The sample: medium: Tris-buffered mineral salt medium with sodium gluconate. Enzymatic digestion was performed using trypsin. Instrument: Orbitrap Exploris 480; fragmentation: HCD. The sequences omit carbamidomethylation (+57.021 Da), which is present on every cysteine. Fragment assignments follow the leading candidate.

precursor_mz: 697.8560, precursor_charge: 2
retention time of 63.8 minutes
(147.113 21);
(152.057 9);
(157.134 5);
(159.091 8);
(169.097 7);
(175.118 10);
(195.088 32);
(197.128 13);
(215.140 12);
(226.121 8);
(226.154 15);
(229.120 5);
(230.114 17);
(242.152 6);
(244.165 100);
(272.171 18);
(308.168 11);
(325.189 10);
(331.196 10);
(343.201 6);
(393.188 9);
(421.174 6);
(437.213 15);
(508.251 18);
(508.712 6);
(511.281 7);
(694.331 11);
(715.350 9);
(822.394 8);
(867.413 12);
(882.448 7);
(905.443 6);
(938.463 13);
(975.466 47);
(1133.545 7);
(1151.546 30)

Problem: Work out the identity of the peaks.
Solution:
147.113,y1
244.165,y2
195.088,b2
308.168,b3
437.213,b4
508.251,b5
694.331,b6
822.394,b7
1151.546,b10
226.154,y2-H2O
1133.545,b10-H2O
197.128,internal TL-H2O
215.140,internal TL
229.120,internal LD
230.114,internal QT
159.091,W immonium

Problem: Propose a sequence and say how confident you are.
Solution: HGIEAWQTLDPK
ID confidence: high

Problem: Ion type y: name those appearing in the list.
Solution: y1 and y2.

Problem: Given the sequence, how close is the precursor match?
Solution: The m/z should be 697.8568 in theory, so the error is -1.1 ppm.

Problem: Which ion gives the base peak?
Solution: m/z: 244.165 | Ion: y2 | Description: the last 2 residues (PK), charge 1+